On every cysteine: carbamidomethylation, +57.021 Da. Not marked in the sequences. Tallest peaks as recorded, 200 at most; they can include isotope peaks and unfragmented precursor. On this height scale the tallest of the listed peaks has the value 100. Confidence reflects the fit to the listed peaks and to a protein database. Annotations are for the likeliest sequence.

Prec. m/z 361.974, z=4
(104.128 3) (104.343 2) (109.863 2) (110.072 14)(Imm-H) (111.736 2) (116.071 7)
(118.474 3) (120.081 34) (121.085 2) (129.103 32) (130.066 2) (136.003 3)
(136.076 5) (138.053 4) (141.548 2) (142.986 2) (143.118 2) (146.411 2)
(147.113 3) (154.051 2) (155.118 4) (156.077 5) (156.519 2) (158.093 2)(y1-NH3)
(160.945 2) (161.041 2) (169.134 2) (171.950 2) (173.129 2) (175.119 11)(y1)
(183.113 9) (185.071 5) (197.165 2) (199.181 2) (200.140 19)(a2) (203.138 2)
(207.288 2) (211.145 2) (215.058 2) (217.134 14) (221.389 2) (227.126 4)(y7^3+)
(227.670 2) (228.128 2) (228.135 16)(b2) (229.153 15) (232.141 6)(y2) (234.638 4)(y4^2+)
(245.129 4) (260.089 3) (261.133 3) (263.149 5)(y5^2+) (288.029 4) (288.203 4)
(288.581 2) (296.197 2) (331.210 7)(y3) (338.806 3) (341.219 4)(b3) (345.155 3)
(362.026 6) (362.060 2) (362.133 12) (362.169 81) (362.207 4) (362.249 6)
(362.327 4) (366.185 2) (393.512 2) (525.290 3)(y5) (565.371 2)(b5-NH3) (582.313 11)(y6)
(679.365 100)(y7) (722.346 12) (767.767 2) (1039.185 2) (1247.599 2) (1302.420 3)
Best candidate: LNILKLAPGGHVGR 99%
Calculated monoisotopic mass: 1443.8674 Da; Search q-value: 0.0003; Source protein: Large ribosomal subunit protein uL4 (Rpl4, Q9D8E6); Protein positions: 235-248; Protein's organism: Mus musculus; Measured neutral mass: 1443.867 Da

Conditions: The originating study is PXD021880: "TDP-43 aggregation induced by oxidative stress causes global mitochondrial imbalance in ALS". The sample comes from Mus musculus. Digested with trypsin. Acquired on Q Exactive HF. The software merged each recognised isotope cluster into one peak at charge 1.